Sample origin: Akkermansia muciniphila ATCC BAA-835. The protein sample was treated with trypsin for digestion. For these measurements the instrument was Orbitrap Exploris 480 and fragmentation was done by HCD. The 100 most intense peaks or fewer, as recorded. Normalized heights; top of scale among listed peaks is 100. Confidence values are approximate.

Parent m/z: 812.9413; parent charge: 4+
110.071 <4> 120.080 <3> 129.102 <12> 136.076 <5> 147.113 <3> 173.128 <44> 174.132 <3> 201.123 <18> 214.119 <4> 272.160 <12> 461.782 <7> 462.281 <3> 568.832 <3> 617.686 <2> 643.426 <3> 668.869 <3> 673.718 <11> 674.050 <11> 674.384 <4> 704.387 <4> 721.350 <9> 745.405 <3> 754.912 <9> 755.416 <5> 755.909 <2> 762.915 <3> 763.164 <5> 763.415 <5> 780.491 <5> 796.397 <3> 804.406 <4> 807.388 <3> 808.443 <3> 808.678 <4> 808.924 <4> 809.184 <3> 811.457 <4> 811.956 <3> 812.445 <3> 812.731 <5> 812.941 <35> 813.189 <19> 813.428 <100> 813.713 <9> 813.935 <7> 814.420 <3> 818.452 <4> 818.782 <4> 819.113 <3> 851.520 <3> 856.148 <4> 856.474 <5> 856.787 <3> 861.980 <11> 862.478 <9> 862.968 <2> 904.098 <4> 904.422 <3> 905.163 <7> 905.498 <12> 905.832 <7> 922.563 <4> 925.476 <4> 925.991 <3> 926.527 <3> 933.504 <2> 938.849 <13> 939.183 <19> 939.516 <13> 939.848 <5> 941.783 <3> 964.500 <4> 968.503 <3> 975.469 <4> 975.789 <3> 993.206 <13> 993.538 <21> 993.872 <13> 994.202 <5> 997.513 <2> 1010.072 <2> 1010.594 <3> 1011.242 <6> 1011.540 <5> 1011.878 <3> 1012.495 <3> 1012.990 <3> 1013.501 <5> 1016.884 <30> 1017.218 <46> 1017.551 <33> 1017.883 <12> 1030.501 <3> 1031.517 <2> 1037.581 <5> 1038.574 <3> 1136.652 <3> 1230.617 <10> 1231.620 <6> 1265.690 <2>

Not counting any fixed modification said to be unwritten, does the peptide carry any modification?
None to report.

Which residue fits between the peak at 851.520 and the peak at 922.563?
Gap: 71.043 | Match: alanine (A) | Residue mass: 71.037

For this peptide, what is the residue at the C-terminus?
Lysine, symbol K.

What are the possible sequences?
* SIAYTFLYRDPAKTLTAAEVDAAHQRVLK, almost certain, 99%

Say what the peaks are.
[(147.113, "y1"), (643.426, "y5"), (780.491, "y6"), (851.520, "y7"), (922.563, "y8"), (461.782, "y8++"), (1037.581, "y9"), (1136.652, "y10"), (568.832, "y10++"), (1265.690, "y11"), (668.869, "y12++"), (704.387, "y13++"), (754.912, "y14++"), (861.980, "y16++"), (617.686, "y17+++"), (1010.072, "y19++"), (673.718, "y19+++"), (818.452, "y22+++"), (856.148, "y23+++"), (905.163, "y24+++"), (938.849, "y25+++"), (993.206, "y26+++"), (1016.884, "y27+++"), (762.915, "y27++++"), (201.123, "b2"), (272.160, "b3"), (1230.617, "b10"), (129.102, "y1-H2O"), (173.128, "a2"), (808.443, "p-H2O++++"), (808.678, "p-NH3++++"), (812.941, "p++++"), (110.071, "imm(H)"), (120.080, "imm(F)"), (136.076, "imm(Y)"), (174.132, "a2 M+1"), (462.281, "y8++ M+1"), (674.050, "y19+++ M+1"), (674.384, "y19+++ M+2"), (755.416, "y14++ M+1"), (763.164, "y27++++ M+1"), (763.415, "y27++++ M+2"), (808.924, "p-NH3++++ M+1"), (813.189, "p++++ M+1"), (818.782, "y22+++ M+1"), (819.113, "y22+++ M+2"), (862.478, "y16++ M+1"), (905.498, "y24+++ M+1"), (905.832, "y24+++ M+2"), (939.183, "y25+++ M+1"), (939.516, "y25+++ M+2"), (939.848, "y25+++ M+3"), (993.538, "y26+++ M+1"), (993.872, "y26+++ M+2"), (994.202, "y26+++ M+3"), (1017.218, "y27+++ M+1"), (1017.551, "y27+++ M+2"), (1017.883, "y27+++ M+3"), (1231.620, "b10 M+1")]